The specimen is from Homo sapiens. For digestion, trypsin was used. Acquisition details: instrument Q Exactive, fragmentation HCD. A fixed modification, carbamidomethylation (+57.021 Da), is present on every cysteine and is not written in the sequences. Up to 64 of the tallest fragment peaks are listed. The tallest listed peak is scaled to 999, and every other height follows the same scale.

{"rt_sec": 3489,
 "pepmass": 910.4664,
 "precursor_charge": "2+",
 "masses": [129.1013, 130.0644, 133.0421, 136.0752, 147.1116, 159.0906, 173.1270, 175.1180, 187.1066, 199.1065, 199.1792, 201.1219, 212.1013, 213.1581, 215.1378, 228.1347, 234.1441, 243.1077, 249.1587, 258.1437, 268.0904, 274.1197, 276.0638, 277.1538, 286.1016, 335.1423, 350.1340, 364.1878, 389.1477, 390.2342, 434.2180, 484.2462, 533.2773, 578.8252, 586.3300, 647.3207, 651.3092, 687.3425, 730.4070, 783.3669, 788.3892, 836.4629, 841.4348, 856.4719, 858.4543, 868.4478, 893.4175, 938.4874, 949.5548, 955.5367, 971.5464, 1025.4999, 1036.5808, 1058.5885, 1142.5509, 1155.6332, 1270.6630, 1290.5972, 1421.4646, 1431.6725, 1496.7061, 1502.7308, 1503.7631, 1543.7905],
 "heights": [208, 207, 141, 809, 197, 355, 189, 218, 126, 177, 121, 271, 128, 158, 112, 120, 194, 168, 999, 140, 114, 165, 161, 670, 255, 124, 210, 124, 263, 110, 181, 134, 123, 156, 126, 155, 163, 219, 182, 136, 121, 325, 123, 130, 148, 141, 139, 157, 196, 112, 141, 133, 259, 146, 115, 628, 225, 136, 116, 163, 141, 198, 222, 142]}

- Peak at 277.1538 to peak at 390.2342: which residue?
  The separation is 113.0804, consistent with leucine or isoleucine (L/I) at residue mass 113.0841.

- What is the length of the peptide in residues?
  15 amino acid residues.

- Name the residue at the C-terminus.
  K = lysine.

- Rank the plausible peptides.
  1) YILCDPSIQNQIVEK 0.99

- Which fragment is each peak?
  129.10 y1-18; 133.04 imm C(cam); 136.08 imm Y; 147.11 y1; 249.16 a2; 258.14 y2-18; 277.15 b2; 389.15 internal LCD; 390.23 b3; 484.25 internal IQNQ; 730.41 y6; 841.43 y7-17; 858.45 y7; 971.55 y8; 1058.59 y9; 1155.63 y10; 1270.66 y11; 1543.79 y13

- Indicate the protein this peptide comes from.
  Aldehyde dehydrogenase, dimeric NADP-preferring (ALDH3A1, P30838), residues 249 to 263.